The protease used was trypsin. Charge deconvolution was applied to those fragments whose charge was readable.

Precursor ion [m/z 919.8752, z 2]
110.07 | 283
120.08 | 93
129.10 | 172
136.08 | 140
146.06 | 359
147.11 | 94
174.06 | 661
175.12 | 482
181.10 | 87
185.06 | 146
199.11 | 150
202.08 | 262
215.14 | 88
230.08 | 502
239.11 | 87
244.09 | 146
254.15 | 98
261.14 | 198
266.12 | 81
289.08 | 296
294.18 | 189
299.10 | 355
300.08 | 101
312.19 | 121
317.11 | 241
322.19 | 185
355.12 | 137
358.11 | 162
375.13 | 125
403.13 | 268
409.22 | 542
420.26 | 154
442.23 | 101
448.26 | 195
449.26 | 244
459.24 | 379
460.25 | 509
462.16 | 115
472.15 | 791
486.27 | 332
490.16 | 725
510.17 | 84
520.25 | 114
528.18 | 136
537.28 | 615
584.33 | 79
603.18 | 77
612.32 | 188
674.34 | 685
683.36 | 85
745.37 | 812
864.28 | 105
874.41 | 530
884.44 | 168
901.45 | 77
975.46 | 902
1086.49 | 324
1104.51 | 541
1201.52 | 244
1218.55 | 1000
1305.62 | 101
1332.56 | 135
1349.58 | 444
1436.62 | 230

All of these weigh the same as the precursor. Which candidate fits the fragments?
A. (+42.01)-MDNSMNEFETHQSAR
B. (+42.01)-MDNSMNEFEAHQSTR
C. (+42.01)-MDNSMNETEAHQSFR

It's C: (+42.01)-MDNSMNETEAHQSFR.

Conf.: 0.99
Fragment assignments: 110.07 -> imm. H, 120.08 -> imm. F, 146.06 -> a1, 174.06 -> b1, 175.12 -> y1, 202.08 -> NS internal, 230.08 -> DN internal, 244.09 -> NE internal, 266.12 -> HQ internal, 289.08 -> b2, 299.10 -> DNS-H2O internal, 317.11 -> DNS internal, 322.19 -> y2, 375.13 -> a3, 403.13 -> b3, 409.22 -> y3, 462.16 -> a4, 472.15 -> b4-H2O, 490.16 -> b4, 520.25 -> y4-NH3, 537.28 -> y4, 674.34 -> y5, 745.37 -> y6, 864.28 -> b7, 874.41 -> y7, 975.46 -> y8, 1086.49 -> y9-H2O, 1104.51 -> y9, 1201.52 -> y10-NH3, 1218.55 -> y10, 1332.56 -> y11-NH3, 1349.58 -> y11, 1436.62 -> y12